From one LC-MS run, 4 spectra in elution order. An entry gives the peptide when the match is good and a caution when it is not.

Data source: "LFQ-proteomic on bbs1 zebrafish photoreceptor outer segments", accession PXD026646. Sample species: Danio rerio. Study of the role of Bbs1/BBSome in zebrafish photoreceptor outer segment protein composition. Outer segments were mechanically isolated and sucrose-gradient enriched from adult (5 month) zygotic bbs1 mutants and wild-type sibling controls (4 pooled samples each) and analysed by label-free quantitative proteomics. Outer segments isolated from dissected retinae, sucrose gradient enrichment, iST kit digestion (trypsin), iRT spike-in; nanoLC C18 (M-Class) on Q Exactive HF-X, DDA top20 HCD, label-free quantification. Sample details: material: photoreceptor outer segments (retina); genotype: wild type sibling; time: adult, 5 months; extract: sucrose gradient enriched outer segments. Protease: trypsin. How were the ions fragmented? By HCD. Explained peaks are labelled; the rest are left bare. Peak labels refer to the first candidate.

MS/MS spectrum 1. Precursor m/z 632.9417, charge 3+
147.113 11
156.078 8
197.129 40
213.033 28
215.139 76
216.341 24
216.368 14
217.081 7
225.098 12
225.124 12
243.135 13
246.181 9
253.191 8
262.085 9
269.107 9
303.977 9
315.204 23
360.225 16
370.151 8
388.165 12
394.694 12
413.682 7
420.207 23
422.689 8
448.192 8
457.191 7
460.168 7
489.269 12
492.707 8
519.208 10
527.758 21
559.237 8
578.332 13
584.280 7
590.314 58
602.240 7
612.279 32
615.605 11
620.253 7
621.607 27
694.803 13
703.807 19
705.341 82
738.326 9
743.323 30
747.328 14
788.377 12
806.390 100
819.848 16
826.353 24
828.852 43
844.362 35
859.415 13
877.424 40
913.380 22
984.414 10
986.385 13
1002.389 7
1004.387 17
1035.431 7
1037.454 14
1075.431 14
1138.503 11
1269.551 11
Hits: none found
Precursor neutral mass: 1895.803 Da

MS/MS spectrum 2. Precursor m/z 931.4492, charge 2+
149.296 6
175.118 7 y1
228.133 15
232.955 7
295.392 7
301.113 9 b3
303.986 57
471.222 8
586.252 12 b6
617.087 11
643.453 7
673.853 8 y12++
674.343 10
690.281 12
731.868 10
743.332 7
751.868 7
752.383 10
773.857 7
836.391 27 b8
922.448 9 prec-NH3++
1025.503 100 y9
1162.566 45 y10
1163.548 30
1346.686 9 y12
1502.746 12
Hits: {"ANDVDAIHPGYGFLSER selected as M+1": 0.90}
Calculated monoisotopic mass: 1859.8802 Da
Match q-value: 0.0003
Precursor neutral mass: 1860.884 Da (M+1 peak)
Residues whose order the peaks leave open: A1-D3, V4-D5, P9-E16

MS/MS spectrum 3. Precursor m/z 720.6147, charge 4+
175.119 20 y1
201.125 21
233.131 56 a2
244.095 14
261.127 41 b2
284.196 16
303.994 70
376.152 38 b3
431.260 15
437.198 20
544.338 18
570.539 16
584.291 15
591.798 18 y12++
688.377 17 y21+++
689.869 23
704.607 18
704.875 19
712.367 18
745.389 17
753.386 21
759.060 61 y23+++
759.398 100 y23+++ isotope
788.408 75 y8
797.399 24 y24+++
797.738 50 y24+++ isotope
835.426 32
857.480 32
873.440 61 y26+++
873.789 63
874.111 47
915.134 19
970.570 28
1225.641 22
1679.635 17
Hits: {"M(+15.99)LDIDPDRVNINGGAVSLGHPIGMSGAR selected as M+1": 0.90}
Calculated monoisotopic mass: 2877.4225 Da
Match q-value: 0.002
Precursor neutral mass: 2878.430 Da (M+1 peak)
Residues whose order the peaks leave open: M1-L2, P6-D7, R8-V16, S17-H20, P21-A27

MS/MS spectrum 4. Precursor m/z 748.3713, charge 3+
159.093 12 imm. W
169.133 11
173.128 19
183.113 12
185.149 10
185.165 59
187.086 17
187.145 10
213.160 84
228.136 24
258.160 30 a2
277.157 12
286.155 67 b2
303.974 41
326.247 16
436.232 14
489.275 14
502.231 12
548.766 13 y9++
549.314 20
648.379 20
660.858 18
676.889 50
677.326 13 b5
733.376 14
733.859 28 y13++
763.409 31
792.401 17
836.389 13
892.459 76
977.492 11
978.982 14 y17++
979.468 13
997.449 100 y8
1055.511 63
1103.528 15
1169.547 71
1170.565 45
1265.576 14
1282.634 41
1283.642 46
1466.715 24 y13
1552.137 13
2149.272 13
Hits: {"VWIYDVGELAVPHADDWTR selected as M+1": 0.85}
Calculated monoisotopic mass: 2241.0855 Da
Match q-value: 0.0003
Precursor neutral mass: 2242.092 Da (M+1 peak)
Residues whose order the peaks leave open: V1-W2, I3-D5, G7-A10, P12-R19